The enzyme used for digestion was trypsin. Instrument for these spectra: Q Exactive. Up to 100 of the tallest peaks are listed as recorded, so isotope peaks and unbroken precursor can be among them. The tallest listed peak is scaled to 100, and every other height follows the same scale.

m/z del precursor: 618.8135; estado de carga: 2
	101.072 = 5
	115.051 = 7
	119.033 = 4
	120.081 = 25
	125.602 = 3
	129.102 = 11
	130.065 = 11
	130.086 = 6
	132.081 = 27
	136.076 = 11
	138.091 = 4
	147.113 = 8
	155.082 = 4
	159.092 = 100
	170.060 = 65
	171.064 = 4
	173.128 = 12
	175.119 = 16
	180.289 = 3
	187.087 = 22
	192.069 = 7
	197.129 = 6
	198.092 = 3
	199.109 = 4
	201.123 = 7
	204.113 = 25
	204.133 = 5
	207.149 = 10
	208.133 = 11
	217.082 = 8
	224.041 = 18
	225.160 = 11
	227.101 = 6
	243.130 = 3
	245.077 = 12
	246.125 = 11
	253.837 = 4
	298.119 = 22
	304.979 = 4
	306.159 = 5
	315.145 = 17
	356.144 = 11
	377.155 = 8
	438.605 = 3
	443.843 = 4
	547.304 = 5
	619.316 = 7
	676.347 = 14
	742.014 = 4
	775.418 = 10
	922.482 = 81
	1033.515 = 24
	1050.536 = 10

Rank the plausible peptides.
WQFVEQIMR
Estimated confidence: high, 99%

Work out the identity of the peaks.
Imm-Q (101.072), Imm-F (120.081), Imm-W (159.092), y1+ (175.119), b2-NH3+ (298.119), y2+ (306.159), b2+ (315.145), y4+ (547.304), y5+ (676.347), y6+ (775.418), y7+ (922.482), y8-NH3+ (1033.515), y8+ (1050.536)